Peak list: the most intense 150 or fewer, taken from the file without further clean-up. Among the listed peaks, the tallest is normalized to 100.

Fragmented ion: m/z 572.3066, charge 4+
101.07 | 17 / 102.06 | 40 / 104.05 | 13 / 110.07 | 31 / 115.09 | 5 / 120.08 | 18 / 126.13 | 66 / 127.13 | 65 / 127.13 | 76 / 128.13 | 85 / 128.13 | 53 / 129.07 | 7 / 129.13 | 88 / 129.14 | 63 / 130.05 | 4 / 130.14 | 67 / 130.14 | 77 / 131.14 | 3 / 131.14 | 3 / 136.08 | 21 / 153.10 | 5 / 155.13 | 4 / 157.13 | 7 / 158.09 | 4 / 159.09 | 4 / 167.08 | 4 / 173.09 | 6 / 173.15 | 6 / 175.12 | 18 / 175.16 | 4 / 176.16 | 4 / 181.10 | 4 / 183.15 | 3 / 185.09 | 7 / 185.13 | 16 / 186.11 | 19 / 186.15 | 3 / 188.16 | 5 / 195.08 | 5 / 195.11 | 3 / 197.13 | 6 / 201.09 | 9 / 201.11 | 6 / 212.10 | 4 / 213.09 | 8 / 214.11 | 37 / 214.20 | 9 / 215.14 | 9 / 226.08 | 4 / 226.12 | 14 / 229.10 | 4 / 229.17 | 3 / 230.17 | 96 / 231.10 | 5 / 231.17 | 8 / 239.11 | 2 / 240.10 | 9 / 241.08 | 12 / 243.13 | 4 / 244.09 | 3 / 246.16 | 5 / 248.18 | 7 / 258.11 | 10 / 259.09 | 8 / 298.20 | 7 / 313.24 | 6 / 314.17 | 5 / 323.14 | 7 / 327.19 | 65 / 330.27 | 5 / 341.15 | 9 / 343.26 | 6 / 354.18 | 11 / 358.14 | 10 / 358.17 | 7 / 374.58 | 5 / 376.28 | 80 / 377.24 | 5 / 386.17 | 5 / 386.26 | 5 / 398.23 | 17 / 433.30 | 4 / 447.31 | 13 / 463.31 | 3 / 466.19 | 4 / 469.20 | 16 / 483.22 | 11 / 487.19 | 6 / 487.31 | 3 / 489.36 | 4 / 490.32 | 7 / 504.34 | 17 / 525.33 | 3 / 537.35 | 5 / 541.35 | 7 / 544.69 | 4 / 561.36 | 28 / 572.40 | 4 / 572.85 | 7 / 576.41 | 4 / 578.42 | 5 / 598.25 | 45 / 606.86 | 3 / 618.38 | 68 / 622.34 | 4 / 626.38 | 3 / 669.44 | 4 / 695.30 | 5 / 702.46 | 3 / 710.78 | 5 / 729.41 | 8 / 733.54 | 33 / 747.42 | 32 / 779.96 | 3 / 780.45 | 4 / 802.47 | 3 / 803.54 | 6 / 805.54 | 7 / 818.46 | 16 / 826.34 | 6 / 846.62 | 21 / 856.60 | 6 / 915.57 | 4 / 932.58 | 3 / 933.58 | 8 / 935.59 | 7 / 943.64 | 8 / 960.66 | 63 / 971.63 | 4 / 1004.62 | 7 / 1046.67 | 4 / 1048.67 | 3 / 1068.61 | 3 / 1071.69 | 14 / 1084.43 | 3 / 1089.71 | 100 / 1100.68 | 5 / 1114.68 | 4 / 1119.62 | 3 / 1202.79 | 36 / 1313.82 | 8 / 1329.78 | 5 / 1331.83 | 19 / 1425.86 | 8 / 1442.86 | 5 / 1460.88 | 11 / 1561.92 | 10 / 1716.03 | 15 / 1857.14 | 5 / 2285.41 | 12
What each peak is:
y1 376.28
y2 733.54
y3 846.62
y4 960.66
y5 1089.71
y6 1202.79
y7 1331.83
y8 1460.88
b2 213.09
b3 341.15
b4 469.20
b5 598.25
b6 695.30
b7 826.34
b9 1084.43
y4-NH3 943.64
y5-H2O 1071.69
y7-H2O 1313.82
y8-H2O 1442.86
b2-H2O 195.08
b3-H2O 323.14
a2 185.09
int(PQQ) 354.18
int(EPM) 358.14
int(QQE) 386.17
int(PQQE) 483.22
int(EPME) 487.19
Q immonium 101.07
E immonium 102.06
M immonium 104.05
whole tag 230.17
reporter ion 126.13
reporter ion 127.13
reporter ion 127.13
reporter ion 128.13
reporter ion 128.13
reporter ion 129.13
reporter ion 129.14
reporter ion 130.14
reporter ion 130.14
reporter ion 131.14
reporter ion 131.14
whole tag isotope 231.17
Proposed sequence: DPQQEPMEEIENLK(tmt)K(tmt), very high, 98%
Mods: a TMT 6/10/11-plex tag on K14 and a TMT 6/10/11-plex tag on K15 | Calculated mass: 2285.1979 Da | Error: -0.3 ppm | Organism: Homo sapiens | Observed mass: 2285.197 Da

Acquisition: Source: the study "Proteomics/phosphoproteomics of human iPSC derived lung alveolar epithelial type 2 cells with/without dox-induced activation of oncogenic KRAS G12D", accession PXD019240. Organism of origin: Homo sapiens. Conditions of this sample: strain: iPSC line with NKX2-1 GFP and SFTPC tdTomato reporters; material: iPSC-derived alveolar epithelial type 2 cells; genotype: doxycycline-inducible KRAS G12D in AAVS1; extract: whole proteome; tmt mix: doxycycline vs vehicle. Peptides were produced with trypsin as the protease. Mass spectrometer used: Q Exactive HF-X. Fragment m/z values are singly charged equivalents where a charge could be assigned, and as recorded otherwise.